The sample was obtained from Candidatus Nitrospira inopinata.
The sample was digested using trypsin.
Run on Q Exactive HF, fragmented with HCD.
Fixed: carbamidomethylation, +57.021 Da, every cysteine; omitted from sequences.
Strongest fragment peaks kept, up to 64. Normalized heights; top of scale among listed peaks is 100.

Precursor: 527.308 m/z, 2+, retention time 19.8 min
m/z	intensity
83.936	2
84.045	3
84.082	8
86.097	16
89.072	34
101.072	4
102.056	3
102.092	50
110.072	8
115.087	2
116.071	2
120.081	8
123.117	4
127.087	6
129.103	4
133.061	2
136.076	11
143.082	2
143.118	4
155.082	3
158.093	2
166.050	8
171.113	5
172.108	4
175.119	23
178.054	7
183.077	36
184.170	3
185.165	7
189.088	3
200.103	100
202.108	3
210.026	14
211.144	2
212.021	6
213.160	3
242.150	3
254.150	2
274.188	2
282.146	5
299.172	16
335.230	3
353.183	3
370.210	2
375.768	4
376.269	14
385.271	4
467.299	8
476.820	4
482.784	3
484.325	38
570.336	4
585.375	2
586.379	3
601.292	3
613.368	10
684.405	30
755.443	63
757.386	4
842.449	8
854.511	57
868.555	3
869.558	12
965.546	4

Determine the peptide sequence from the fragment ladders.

Given a precursor m/z of 527.308 and a charge of 2+, the neutral mass equals 1052.601 Da.

From the C-terminus, the y series, with water plus one proton (19.018) as its origin:
y1 175.119: +156.101 = R
y2 274.188: +99.069 = V
y4 484.325: +210.137 = maybe L/I + P; order not shown
y5 613.368: +129.043 = E
y6 684.405: +71.037 = A
y7 755.443: +71.038 = A
y8 854.511: +99.068 = V
Subtracting the last y ion from MH+: 199.10 = maybe A + Q; order not shown

b series, N-terminal end first, starting from the mass of a proton (1.007):
b2 200.103: +199.096 = maybe A + Q; order not shown
b3 299.172: +99.069 = V
b4 370.210: +71.038 = A

So far the sequence reads [199.096 Da]VAAE[210.137 Da]VR, with masses in place of the unread parts.

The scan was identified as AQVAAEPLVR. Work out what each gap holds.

199.096 = AQ (calculated 199.096)
210.137 = PL (calculated 210.137)
Peptide mass: 1052.598 Da (calculated).

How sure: firm, 99%
Interpreted peaks: Imm-E-H2O (84.045), Imm-L/I (86.097), Imm-Q (101.072), Imm-E (102.056), int. AA-CO (115.087), int. AA (143.082), int. VA-CO (143.118), y1-NH3 (158.093), int. VA (171.113), a2 (172.108), y1 (175.119), b2-NH3 (183.077), int. LV-CO (185.165), b2 (200.103), int. PL (211.144), int. LV (213.160), int. VAA (242.150), y2 (274.188), b3-NH3 (282.146), b3 (299.172), b4-NH3 (353.183), b4 (370.210), y4-NH3 (467.299), y9-H2O++ (482.784), y4 (484.325), y5 (613.368), y6 (684.405), y7 (755.443), y8 (854.511), y9-NH3 (965.546)